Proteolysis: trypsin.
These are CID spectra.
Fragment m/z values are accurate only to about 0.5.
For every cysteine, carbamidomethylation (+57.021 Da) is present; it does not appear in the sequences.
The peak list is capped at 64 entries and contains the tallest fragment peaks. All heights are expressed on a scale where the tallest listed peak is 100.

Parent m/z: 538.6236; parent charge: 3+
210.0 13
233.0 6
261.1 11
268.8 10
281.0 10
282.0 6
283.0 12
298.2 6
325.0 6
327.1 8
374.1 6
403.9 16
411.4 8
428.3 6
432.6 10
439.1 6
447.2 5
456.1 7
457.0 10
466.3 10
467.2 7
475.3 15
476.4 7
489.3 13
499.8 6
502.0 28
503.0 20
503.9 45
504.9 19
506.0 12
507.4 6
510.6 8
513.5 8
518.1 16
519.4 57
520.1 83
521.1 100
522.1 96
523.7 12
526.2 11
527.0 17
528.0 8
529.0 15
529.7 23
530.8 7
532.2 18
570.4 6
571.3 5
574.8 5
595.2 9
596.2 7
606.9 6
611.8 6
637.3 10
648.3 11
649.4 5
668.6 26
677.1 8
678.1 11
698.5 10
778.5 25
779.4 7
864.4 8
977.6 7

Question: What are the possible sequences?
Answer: LFLTPYELTPTYR (confidence 0.99)

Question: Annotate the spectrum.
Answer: 668.6 [y11-18^2], 475.3 [b4], 489.3 [b8^2], 261.1 [b2], 637.3 [y5], 268.8 [y4^2], 432.6 [b7^2], 864.4 [b7], 977.6 [b8], 570.4 [y9^2], 439.1 [y3], 374.1 [b3]

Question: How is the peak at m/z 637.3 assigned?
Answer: For m/z 637.3, the assignment is y5: the last 5 residues (TPTYR), charge 1+.

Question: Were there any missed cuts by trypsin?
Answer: The peptide contains none.